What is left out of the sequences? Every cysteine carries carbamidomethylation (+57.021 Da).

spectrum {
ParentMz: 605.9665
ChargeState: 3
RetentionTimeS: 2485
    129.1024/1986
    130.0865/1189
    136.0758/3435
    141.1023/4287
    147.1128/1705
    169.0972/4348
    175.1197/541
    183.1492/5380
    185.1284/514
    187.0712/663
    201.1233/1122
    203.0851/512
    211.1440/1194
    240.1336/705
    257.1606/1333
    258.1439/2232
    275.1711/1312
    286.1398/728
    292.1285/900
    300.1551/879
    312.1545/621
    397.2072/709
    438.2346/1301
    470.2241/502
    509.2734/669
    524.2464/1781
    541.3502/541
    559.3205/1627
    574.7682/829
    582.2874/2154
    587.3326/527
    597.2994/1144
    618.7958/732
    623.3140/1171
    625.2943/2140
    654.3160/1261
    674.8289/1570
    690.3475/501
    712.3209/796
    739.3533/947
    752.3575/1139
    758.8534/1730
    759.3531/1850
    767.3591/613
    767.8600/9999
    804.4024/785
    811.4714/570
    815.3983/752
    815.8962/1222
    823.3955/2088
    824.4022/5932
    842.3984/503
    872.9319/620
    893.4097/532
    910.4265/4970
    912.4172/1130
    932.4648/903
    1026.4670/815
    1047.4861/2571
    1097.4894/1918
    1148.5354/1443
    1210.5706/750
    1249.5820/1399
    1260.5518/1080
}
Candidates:
1. APIGEVTTHSAENAYQK, probability 99%
PTMs: none; Share of listed intensity explained: 83%; Bonds covered: 16 of 16; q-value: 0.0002; Order taken from the database: none
Identified fragments: 767.8600 is y14^2+ | 824.4022 is y15^2+ | 183.1492 is internal PI-CO | 910.4265 is y8 | 169.0972 is b2 | 141.1023 is a2 | 136.0758 is immonium Y | 1047.4861 is y9 | 258.1439 is y2-NH3 | 582.2874 is y16^3+ | 625.2943 is y11^2+ | 823.3955 is y7 | 129.1024 is y1-H2O | 759.3531 is y14-NH3^2+ | 524.2464 is y9^2+ | 758.8534 is y14-H2O^2+ | 147.1128 is y1 | 674.8289 is y12^2+ | 1148.5354 is y10 | 1249.5820 is y11 | 257.1606 is y2-H2O | 275.1711 is y2 | 438.2346 is y3 | 654.3160 is b13^2+ | 815.8962 is y15-NH3^2+ | 211.1440 is internal PI | 130.0865 is y1-NH3 | 623.3140 is y5 | 597.2994 is b12^2+ | 752.3575 is y6 | 201.1233 is internal VT | 739.3533 is y13^2+ | 292.1285 is internal YQ | 300.1551 is internal IGE | 574.7682 is y10^2+ | 815.3983 is y15-H2O^2+ | 286.1398 is internal GEV | 397.2072 is internal PIGE | 509.2734 is y4 | 187.0712 is internal GE | 872.9319 is y16^2+

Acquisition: The sample was sourced from Segatella baroniae B14. Sample conditions: strain: B14; material: cells; medium: M2-B. The proteins underwent trypsin digestion. Peptides were fragmented with HCD and the spectra were recorded on Q Exactive HF.